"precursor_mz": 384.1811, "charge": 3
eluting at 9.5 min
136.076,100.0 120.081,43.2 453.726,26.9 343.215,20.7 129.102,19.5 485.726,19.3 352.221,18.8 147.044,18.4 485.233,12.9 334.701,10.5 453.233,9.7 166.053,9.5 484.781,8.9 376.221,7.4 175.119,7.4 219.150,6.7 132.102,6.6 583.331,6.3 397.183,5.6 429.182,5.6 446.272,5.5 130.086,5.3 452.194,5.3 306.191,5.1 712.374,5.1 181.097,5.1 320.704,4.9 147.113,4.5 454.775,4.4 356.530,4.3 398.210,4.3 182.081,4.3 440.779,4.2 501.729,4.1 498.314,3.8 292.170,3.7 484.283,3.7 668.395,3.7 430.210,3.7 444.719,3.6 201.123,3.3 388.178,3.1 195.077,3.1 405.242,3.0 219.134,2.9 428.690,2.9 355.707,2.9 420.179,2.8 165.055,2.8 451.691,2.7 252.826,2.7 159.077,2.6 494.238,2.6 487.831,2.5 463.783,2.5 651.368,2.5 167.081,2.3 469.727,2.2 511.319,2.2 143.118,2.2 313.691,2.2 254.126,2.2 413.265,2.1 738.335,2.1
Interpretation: YQM(ox)EHRASL
ID confidence: 99%
Mods: oxidation on M3; Molecular formula: C48H75N15O16S; Theoretical neutral mass: 1149.5237 Da; Species: Homo sapiens
Identified fragments:
132.10: y1
219.13: y2
446.27: y4
583.33: y5
292.17: y5^2+
712.37: y6
430.21: y7^2+
494.24: y8^2+
201.12: y2-H2O
398.21: y7-CH4SO^2+
485.23: y8-H2O^2+
485.73: y8-NH3^2+
136.08: immonium Y

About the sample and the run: Taxon: Homo sapiens. Sample details: strain: LP-1; material: cell line MHC class I immunopeptides; extract: 35% acetonitrile C18 elution. No protease was added before measurement. Fragmentation by HCD; spectra measured on Q Exactive.